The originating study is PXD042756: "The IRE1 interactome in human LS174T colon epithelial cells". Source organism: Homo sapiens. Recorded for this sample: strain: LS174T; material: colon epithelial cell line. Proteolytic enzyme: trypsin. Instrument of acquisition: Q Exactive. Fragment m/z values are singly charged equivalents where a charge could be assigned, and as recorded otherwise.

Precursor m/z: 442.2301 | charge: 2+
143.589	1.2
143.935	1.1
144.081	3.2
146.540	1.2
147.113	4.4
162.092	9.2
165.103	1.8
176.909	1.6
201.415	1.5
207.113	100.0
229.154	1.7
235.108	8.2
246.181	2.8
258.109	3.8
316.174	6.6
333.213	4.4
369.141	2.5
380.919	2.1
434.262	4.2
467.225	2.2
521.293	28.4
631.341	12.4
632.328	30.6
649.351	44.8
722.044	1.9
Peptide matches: {"SFQSTSVK": "high"}
Chemical formula: C38H62N10O14
Explained intensity: 88%
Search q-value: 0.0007
Order not shown by the fragments: S1-F2
Assigned peaks: 147.113 = y1+, 207.113 = a2+, 229.154 = y2-NH3+, 235.108 = b2+, 246.181 = y2+, 316.174 = y6-H2O++, 333.213 = y3+, 434.262 = y4+, 521.293 = y5+, 631.341 = y6-H2O+, 632.328 = y6-NH3+, 649.351 = y6+